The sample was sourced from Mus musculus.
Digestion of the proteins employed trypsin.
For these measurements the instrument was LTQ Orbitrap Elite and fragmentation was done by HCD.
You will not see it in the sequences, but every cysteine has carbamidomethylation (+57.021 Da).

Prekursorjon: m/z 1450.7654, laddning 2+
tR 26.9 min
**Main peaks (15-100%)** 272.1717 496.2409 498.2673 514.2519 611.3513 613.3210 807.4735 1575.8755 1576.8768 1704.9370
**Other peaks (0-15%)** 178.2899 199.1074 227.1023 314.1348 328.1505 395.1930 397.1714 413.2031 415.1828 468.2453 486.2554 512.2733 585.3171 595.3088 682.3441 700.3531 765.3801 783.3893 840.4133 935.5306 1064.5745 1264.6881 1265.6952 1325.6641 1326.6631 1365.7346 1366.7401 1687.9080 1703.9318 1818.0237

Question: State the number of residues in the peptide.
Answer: A total of 27 residues.

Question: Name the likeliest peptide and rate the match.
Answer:
1. TPESVVSTGPELQPLTSIEQPVIPEPR, 0.99

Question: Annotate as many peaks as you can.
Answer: {"y2": 272.1717, "y4": 498.2673, "y5": 611.3513, "y7": 807.4735, "y8": 935.5306, "y9": 1064.5745, "y11": 1264.6881, "y12": 1365.7346, "y14": 1575.8755, "y15": 1703.9318, "b2": 199.1074, "b3": 328.1505, "b4": 415.1828, "b5": 514.2519, "b6": 613.3210, "b7": 700.3531, "b13": 1325.6641, "b4-H2O": 397.1714, "b5-H2O": 496.2409, "b6-H2O": 595.3088, "b7-H2O": 682.3441, "b8-H2O": 783.3893, "b9-H2O": 840.4133, "a5": 486.2554, "internal PE": 227.1023, "internal PES": 314.1348, "internal PESV": 413.2031, "internal PELQ": 468.2453, "internal PESVV": 512.2733, "y11 isotope": 1265.6952, "b13 isotope": 1326.6631, "y12 isotope": 1366.7401, "y14 isotope": 1576.8768}